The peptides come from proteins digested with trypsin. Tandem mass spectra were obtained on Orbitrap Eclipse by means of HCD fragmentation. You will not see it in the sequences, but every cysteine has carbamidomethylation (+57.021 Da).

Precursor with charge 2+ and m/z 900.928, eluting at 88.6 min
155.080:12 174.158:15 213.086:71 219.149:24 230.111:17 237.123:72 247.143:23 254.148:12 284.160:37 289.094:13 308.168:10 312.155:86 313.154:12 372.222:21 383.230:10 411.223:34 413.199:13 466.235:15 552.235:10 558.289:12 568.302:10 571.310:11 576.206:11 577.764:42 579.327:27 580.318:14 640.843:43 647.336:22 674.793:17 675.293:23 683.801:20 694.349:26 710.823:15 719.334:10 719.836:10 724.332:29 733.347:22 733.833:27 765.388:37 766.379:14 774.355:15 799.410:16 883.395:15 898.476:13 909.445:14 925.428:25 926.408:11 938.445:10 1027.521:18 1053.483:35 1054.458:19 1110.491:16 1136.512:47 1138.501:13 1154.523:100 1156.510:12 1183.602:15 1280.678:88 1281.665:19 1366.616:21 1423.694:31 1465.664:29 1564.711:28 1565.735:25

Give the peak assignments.
237.123 (y2) | 647.336 (y6) | 308.168 (b3) | 466.235 (b5) | 579.327 (b6) | 694.349 (b7) | 765.388 (b8) | 925.428 (b9) | 1053.483 (b10) | 1154.523 (b11) | 577.764 (b11++) | 1366.616 (b13) | 683.801 (b13++) | 1465.664 (b14) | 733.347 (b14++) | 1136.512 (b11-H2O) | 674.793 (b13-H2O++) | 675.293 (b13-NH3++) | 724.332 (b14-H2O++) | 774.355 (b15-NH3++) | 213.086 (int. PD) | 219.149 (int. VF-CO) | 230.111 (int. QT) | 247.143 (int. VF) | 289.094 (int. CQ) | 312.155 (int. PDV) | 411.223 (int. PDVV) | 413.199 (int. TPDV) | 558.289 (int. PDVVF)

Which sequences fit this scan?
1. GIHSAIDACQTPDVVFA [0.99]

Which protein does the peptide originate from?
Adenylate kinase 2, mitochondrial (Ak2, A0A9J7FF76), residues 205 to 221; number of other genes with the same peptide: 1.